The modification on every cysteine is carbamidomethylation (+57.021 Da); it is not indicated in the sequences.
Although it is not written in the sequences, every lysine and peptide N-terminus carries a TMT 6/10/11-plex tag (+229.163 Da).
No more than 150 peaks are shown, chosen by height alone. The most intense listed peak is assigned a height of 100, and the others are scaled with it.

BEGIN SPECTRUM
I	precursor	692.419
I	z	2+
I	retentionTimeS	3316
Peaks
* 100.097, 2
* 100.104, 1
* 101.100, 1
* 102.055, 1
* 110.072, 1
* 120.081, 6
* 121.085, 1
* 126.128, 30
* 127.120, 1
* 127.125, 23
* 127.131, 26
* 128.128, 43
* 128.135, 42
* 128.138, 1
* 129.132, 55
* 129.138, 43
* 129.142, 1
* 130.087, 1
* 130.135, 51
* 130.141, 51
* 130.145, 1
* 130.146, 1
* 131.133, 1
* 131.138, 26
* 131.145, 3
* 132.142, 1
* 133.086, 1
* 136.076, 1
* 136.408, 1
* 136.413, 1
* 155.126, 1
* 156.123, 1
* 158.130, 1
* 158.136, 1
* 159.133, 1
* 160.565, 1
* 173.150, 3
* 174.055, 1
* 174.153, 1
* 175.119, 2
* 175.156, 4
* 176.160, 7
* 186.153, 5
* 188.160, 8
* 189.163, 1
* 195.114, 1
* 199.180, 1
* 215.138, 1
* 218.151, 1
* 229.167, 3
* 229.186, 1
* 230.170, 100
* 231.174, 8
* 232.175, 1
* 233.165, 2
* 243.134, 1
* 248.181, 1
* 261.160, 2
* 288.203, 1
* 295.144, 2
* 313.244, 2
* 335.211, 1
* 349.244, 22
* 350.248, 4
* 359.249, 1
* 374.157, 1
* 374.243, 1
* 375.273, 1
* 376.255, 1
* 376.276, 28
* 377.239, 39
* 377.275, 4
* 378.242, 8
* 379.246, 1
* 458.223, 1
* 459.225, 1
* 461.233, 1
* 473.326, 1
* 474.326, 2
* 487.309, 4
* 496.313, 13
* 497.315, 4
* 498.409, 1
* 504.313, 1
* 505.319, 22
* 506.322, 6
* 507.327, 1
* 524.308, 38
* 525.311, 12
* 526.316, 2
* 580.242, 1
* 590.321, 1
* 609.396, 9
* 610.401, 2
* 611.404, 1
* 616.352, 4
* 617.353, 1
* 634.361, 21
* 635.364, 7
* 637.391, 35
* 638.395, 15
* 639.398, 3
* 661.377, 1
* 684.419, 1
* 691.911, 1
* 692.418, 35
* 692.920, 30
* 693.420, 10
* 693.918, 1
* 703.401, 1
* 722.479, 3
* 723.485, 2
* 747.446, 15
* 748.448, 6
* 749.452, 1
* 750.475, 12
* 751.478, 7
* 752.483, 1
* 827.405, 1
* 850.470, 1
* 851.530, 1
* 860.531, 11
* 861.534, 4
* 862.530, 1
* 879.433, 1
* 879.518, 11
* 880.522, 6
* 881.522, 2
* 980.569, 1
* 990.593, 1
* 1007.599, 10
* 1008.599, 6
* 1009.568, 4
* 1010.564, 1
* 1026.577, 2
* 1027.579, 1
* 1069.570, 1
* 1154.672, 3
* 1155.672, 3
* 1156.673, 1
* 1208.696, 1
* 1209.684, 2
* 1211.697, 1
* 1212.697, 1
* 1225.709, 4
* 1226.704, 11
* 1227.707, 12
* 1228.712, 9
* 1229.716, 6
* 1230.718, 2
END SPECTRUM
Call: FFLIEEK
Estimated probability: 0.99
Modified residues: only the fixed ones | Elemental formula: C62[13C]8H108N10[15N]2O16 | Calculated mass: 1382.8215 Da | Matched intensity: 88% | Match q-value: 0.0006 | Source protein: Transformation/transcription domain-associated protein (Trrap, Q80YV3) | Position in protein: 2164-2170 | Taxon: Mus musculus | Precursor neutral mass: 1382.823 Da | Order not fixed by the main ion series: none
What each peak is: 102.055 [imm. E], 120.081 [imm. F], 121.085 [imm. F iso1], 126.128 [reporter], 127.120 [reporter], 127.125 [reporter], 127.131 [reporter], 128.128 [reporter], 128.135 [reporter], 128.138 [reporter], 129.132 [reporter], 129.138 [reporter], 129.142 [reporter], 130.135 [reporter], 130.141 [reporter], 130.145 [reporter], 130.146 [reporter], 131.133 [reporter], 131.138 [reporter], 131.145 [reporter], 132.142 [reporter iso1], 215.138 [internal-IE-CO], 230.170 [cleaved tag], 231.174 [cleaved tag iso1], 232.175 [cleaved tag iso2], 233.165 [internal-FL-CO], 243.134 [internal-IE], 261.160 [internal-FL], 349.244 [a1], 350.248 [a1 iso1], 359.249 [y1-NH3], 374.243 [internal-FLI], 376.276 [y1], 377.239 [b1], 378.242 [b1 iso1], 379.246 [b1 iso2], 487.309 [y2-H2O], 496.313 [a2], 497.315 [a2 iso1], 505.319 [y2], 506.322 [y2 iso1], 507.327 [y2 iso2], 524.308 [b2], 525.311 [b2 iso1], 526.316 [b2 iso2], 609.396 [a3], 610.401 [a3 iso1], 611.404 [a3 iso2], 616.352 [y3-H2O], 617.353 [y3-H2O iso1], 634.361 [y3], 635.364 [y3 iso1], 637.391 [b3], 638.395 [b3 iso1], 639.398 [b3 iso2], 692.418 [precursor++], 692.920 [precursor++ iso1], 693.420 [precursor++ iso2], 693.918 [precursor++ iso3], 722.479 [a4], 723.485 [a4 iso1], 747.446 [y4], 748.448 [y4 iso1], 749.452 [y4 iso2], 750.475 [b4], 751.478 [b4 iso1], 752.483 [b4 iso2], 851.530 [a5], 860.531 [y5], 861.534 [y5 iso1], 862.530 [y5 iso2], 879.518 [b5], 880.522 [b5 iso1], 881.522 [b5 iso2], 1007.599 [y6], 1008.599 [y6 iso1]

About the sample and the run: Biological source: Mus musculus. Conditions of this sample: strain: C57BL/6 background; material: tibialis anterior muscle; health: mixed: healthy and Duchenne muscular dystrophy models; time: 16 weeks of age; multiplexed genotypes: wild type, mdx, mdx52 (3 mice each); fraction: IEF fraction 60. The peptides come from proteins digested with trypsin. These are HCD spectra acquired on Q Exactive.